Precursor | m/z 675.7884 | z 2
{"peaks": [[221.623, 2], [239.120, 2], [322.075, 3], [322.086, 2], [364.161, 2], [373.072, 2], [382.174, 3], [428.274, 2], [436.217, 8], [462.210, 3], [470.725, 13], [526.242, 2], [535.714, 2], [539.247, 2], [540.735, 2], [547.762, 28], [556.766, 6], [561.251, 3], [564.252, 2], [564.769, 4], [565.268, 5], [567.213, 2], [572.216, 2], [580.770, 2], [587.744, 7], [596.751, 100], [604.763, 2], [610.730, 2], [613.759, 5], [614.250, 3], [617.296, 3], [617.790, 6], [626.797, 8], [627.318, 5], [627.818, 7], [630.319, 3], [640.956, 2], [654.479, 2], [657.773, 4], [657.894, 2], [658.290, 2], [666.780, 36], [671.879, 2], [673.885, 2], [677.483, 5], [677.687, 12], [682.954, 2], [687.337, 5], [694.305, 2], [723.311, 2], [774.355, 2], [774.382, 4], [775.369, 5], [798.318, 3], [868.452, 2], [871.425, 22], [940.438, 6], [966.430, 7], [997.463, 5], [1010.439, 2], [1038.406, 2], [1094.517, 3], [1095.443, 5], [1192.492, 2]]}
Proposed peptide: GTPGS(ph)PSGTQEPR
Est. probability: 0.99
Runners-up: none found
Formula: C51H84N17O24P; Intensity explained: 65%; Backbone bonds with an ion: 7 of 12; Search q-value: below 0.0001; Protein match: snRNA-activating protein complex subunit 4 (SNAPC4, Q5SXM2); Residues: 1220-1232; Taxon: Homo sapiens; Order not shown by the fragments: G1-T2, T9-R13
Peak labels:
ion	m/z
y11 2+	596.75
precursor-H2O 2+	666.78
y11-H3PO4 2+	547.76
y8	871.43
y9-H3PO4 2+	470.73
y8 2+	436.22
precursor-H3PO4 2+	626.80
y11-H2O 2+	587.74
y9-H3PO4	940.44
y6	687.34
y10-H3PO4	997.46
y10	1095.44
y7	774.38
b5-H3PO4	382.17
y11-H3PO4	1094.52
y5	630.32
y11	1192.49
y9	1038.41

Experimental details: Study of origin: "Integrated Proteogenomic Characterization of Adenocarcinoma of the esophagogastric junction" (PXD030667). Sample species: Homo sapiens. Peptides were generated by digestion with trypsin. Run on autoflex.